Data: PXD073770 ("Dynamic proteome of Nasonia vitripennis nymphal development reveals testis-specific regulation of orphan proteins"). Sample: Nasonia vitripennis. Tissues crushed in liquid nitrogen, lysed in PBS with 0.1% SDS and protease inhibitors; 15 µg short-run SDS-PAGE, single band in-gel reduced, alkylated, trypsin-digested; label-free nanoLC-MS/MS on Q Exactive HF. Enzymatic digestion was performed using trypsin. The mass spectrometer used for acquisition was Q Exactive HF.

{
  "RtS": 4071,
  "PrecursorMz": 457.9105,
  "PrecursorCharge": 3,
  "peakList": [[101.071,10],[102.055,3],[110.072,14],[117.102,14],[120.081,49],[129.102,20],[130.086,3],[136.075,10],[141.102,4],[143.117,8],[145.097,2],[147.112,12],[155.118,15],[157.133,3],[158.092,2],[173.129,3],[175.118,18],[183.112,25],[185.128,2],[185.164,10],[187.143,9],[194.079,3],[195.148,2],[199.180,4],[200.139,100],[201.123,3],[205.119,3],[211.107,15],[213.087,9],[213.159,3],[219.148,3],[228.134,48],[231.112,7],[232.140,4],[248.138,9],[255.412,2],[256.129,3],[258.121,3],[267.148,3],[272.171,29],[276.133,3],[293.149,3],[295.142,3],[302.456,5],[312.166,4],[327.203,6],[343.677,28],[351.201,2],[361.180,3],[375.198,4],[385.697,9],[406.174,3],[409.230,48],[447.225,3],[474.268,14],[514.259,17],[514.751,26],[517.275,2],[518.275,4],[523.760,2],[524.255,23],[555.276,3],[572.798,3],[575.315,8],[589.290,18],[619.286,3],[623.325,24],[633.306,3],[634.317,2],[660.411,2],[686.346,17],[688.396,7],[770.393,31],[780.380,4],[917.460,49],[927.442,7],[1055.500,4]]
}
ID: NLVQFFVDHPR
Reliability: 0.99
Could also be: none
Mods: none | Precursor error: +0.1 ppm | Share of listed intensity explained: 63% | Backbone bonds with an ion: 9 of 10 | Protein: G domain-containing protein (100119416, A0A7M7G4G5) | Location: 232-242
Peak identities: 175.118 -> y1, 272.171 -> y2, 409.230 -> y3, 205.119 -> y3(2+), 524.255 -> y4, 623.325 -> y5, 312.166 -> y5(2+), 770.393 -> y6, 385.697 -> y6(2+), 917.460 -> y7, 572.798 -> y9(2+), 228.134 -> b2, 327.203 -> b3, 158.092 -> y1-NH3, 514.259 -> y8-H2O(2+), 514.751 -> y8-NH3(2+), 211.107 -> b2-NH3, 200.139 -> a2, 185.164 -> int. LV-CO, 213.159 -> int. LV, 248.138 -> int. QF-CO, 267.148 -> int. FF-CO, 276.133 -> int. QF, 295.142 -> int. FF, 101.071 -> Imm-Q, 110.072 -> Imm-H, 120.081 -> Imm-F
Probable second peptide in the scan: KIEFGLPDLEGR (3+), giving 232.140 -> y2, 361.180 -> y3, 474.268 -> y4, 575.315 -> b5, 589.290 -> y5, 686.346 -> y6